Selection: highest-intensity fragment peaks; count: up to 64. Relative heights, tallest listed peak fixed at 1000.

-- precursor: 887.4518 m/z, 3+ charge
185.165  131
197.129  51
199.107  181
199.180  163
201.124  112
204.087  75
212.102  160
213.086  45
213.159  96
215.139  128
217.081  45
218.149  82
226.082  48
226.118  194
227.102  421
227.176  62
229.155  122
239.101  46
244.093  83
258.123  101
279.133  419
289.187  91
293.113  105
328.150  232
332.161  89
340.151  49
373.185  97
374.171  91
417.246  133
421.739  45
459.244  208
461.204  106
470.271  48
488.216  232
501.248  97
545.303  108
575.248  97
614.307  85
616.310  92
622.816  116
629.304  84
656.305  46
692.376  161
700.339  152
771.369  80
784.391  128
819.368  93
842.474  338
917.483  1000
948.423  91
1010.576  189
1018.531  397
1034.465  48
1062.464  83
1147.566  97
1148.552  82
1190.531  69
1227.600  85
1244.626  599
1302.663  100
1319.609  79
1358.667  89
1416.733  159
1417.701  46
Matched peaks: internal TP at 199.11, a2 at 199.18, y2-17 at 201.12, internal NP at 212.10, y2 at 218.15, internal EN-18 at 226.08, internal PQ at 226.12, internal PE at 227.10, b2 at 227.18, internal EN at 244.09, y3 at 289.19, internal YE at 293.11, internal PET at 328.15, internal PAY at 332.16, internal PQF at 373.19, internal PEF at 374.17, y4 at 417.25, b7(2+) at 421.74, y8(2+) at 459.24, internal PAYE at 461.20, b8(2+) at 470.27, internal PEFN at 488.22, y9-17(2+) at 501.25, y5 at 545.30, internal PAYEN at 575.25, y11-17(2+) at 614.31, y11(2+) at 622.82, internal PQFQQ at 629.30, internal PEFNPA at 656.31, y6 at 692.38, b12-17(2+) at 700.34, b7 at 842.47, y8 at 917.48, b9 at 1010.58, y9 at 1018.53, y10 at 1147.57, y11-17 at 1227.60, y11 at 1244.63, b11 at 1302.66, y12 at 1358.67, b12 at 1416.73
Leading candidate: LLKPEFNPAYENPETPQFQQAAK
Probability correct: 0.99
Formula: C122H182N30O37 | Calculated mass: 2659.3282 Da | Bond coverage: 14 of 22 | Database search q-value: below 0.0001 | Protein match: Suppressor of tumorigenicity 14 protein homolog (st14, H9GXL1) | Protein positions: 85-107 | Measured neutral mass: 2659.334 Da | Order taken from the database: K3-N7, Y10-E11, P16-Q17, A22-K23

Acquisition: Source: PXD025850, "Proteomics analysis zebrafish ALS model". Material from Danio rerio was analysed. Conditions of this sample: material: whole larvae; time: 6 days post fertilization. The digest was prepared with trypsin. The instrument in this experiment was Q Exactive.